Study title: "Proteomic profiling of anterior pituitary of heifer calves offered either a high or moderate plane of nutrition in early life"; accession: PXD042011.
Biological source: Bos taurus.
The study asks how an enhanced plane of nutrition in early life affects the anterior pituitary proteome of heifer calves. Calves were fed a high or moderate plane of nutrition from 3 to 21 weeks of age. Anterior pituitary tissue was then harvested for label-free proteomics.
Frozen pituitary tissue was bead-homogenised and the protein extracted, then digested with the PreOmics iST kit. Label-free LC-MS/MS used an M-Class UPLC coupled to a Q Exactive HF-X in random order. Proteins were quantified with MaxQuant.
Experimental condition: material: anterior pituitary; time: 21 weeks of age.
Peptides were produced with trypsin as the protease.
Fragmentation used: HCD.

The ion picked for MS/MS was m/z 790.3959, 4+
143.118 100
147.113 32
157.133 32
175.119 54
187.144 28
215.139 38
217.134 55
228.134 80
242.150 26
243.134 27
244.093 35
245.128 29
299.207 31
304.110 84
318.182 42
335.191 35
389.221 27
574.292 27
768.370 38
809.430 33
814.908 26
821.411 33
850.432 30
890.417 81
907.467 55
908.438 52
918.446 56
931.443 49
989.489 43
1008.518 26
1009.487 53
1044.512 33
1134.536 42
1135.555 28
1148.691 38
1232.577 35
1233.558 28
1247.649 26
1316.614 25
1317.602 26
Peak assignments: 147.113 -> y1 +K, 918.446 -> y8, 989.489 -> y9 +A, 1232.577 -> y11 +NE, 299.207 -> b2 +IK(cam), 907.467 -> b15++, 908.438 -> y16-NH3++
Top hit: IK(cam)VDEFVTHSLPFDQINEAFDLMHAGK
Confidence in the match: 20%
Runners-up: (cam)-IKVDEFVTHSLPFDQINEAFDLMHAGK 15%
Precursor neutral mass: 3157.554 Da